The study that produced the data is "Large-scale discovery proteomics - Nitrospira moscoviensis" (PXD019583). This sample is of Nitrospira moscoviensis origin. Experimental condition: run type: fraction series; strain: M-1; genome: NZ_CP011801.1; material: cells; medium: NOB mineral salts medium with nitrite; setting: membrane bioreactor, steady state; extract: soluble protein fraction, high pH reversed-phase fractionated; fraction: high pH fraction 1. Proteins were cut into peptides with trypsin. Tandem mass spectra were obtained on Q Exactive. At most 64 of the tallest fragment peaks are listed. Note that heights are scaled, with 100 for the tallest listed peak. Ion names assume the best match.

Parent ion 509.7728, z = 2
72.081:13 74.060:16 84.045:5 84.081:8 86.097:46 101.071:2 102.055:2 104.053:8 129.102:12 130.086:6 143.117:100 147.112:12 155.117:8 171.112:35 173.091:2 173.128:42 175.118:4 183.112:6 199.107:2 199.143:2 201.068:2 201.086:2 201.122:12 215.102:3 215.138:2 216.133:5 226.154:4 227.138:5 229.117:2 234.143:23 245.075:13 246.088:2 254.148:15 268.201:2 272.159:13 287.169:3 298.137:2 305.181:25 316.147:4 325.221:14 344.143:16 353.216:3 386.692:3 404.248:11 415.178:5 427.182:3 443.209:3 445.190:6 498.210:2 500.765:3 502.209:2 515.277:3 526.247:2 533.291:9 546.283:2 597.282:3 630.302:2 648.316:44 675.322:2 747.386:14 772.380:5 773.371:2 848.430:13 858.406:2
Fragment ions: 147.112 (y1+); 234.143 (y2+); 305.181 (y3+); 404.248 (y4+); 533.291 (y5+); 648.316 (y6+); 747.386 (y7+); 848.430 (y8+); 171.112 (b2+); 272.159 (b3+); 129.102 (y1-H2O+); 130.086 (y1-NH3+); 216.133 (y2-H2O+); 287.169 (y3-H2O+); 515.277 (y5-H2O+); 630.302 (y6-H2O+); 316.147 (y6-NH3++); 254.148 (b3-H2O+); 353.216 (b4-H2O+); 597.282 (b6-H2O+); 143.117 (a2+); 500.765 (precursor-H2O++); 173.128 (int TV-CO); 183.112 (int TV-H2O); 201.122 (int TV); 215.102 (int VD); 215.138 (int LT); 229.117 (int EV); 245.075 (int DE); 344.143 (int VDE); 415.178 (int DEVA); 443.209 (int VDEV); 445.190 (int TVDE); 72.081 (V immonium); 74.060 (T immonium); 84.045 (E-H2O immonium); 84.081 (K-NH3 immonium); 86.097 (L/I immonium); 102.055 (E immonium)
Peptide candidates:
  GLTVDEVASK: secure, 99%
Chemical formula: C43H75N11O17
Bonds covered: 8 of 9
Source protein: Cytoskeleton protein RodZ-like C-terminal domain-containing protein (NITMOv2_3687, A0A0K2GGV8)
Measured neutral mass: 1017.531 Da
Order not fixed by the main ion series: G1-L2